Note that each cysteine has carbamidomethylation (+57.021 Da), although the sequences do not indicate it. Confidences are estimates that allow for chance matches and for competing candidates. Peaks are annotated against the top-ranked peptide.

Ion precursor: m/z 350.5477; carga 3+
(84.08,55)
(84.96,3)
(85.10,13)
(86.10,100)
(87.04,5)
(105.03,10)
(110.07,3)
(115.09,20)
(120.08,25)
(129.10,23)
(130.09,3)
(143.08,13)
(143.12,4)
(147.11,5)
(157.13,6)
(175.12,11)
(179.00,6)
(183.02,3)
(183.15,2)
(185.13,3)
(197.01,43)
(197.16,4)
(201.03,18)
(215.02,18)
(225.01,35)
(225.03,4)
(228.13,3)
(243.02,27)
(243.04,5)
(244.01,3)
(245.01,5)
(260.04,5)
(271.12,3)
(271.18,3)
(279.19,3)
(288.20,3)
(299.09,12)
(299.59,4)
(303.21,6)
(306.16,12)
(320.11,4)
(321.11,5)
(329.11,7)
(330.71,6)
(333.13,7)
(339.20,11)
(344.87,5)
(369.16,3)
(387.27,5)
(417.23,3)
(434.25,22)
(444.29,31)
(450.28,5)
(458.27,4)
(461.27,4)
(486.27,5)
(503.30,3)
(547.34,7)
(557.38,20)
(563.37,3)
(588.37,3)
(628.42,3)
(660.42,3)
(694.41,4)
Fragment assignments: 147.11 is y1 +K, 303.21 is y2 +R, 434.25 is y3 +M, 547.34 is y4 +L, 694.41 is y5 +F, 461.27 is y7^2+ +IN, 503.30 is b4, 129.10 is y1-H2O, 130.09 is y1-NH3, 417.23 is y3-NH3, 339.20 is b3-NH3, 486.27 is b4-NH3, 344.87 is p-NH3^3+, 84.08 is imm(K-NH3), 86.10 is imm(L/I), 120.08 is imm(F)
First choice: KINFLMRK
ID confidence: 0.99
PTMs: none; Precursor error: -0.3 ppm; Cleavages seen: 6 of 7; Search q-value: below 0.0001; Order not fixed by the main ion series: I2-N3

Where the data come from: The study's record names Homo sapiens and Mus musculus. The peptides result from digestion with trypsin. Acquisition was done on Q Exactive.